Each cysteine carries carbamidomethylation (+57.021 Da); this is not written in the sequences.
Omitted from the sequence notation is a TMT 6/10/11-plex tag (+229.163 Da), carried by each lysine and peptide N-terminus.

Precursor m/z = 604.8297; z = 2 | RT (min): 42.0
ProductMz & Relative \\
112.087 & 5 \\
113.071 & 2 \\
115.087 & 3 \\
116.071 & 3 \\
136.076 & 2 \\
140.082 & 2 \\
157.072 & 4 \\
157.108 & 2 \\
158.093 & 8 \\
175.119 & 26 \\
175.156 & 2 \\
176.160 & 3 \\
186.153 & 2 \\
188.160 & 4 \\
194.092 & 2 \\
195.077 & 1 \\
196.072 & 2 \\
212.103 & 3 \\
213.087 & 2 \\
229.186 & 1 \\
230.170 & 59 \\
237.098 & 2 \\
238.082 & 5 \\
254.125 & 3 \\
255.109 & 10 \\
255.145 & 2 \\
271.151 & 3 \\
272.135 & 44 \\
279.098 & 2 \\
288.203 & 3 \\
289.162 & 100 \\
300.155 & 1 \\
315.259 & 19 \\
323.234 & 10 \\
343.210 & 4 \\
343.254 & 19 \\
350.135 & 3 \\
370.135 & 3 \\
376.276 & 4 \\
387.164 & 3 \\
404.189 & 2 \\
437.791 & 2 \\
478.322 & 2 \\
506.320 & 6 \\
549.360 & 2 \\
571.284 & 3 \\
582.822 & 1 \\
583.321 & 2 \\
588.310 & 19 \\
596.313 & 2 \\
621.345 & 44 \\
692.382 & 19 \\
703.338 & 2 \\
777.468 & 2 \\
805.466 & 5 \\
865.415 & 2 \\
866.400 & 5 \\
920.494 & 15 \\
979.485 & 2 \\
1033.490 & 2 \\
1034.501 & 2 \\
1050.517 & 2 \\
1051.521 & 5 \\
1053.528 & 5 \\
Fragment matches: 289.162 = y2, 230.170 = cleaved tag, 621.345 = b3, 272.135 = y2-NH3, 175.119 = y1, 343.254 = b1, 588.310 = y5, 315.259 = a1, 692.382 = b4, 920.494 = b6, 158.093 = y1-NH3, 506.320 = b2, 112.087 = imm(R-NH3), 866.400 = y7, 805.466 = b5, 350.135 = int. YDA, 571.284 = y5-NH3, 387.164 = y3-NH3, 271.151 = y2-H2O, 596.313 = p-NH3 2+, 136.076 = imm(Y), 404.189 = y3, 157.108 = y1-H2O, 279.098 = int. YD, 777.468 = a5, 478.322 = a2, 703.338 = y6, 300.155 = int. DAL
First choice: IYDALDNR
Est. probability: 99%
PTMs: only the fixed ones | Elemental formula: C50[13C]4H86N13[15N]O17 | Precursor mass error: +4.0 ppm | Matched intensity: 79% | Backbone bonds with an ion: 7 of 7 | Source protein: Cell division cycle protein 16 homolog (Cdc16, Q8R349) | Location: 139-146 | Taxon: Mus musculus

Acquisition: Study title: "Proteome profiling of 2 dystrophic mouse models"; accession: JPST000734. Sample: Mus musculus. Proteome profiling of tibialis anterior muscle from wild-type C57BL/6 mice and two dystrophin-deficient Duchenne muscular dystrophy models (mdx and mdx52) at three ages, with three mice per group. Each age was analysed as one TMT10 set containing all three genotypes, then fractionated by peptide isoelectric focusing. Sample details: strain: C57BL/6 background; material: tibialis anterior muscle; health: mixed: healthy and Duchenne muscular dystrophy models; time: 16 weeks of age; multiplexed genotypes: wild type, mdx, mdx52 (3 mice each); fraction: IEF fraction 25. Digestion: trypsin. Setup: Q Exactive, HCD.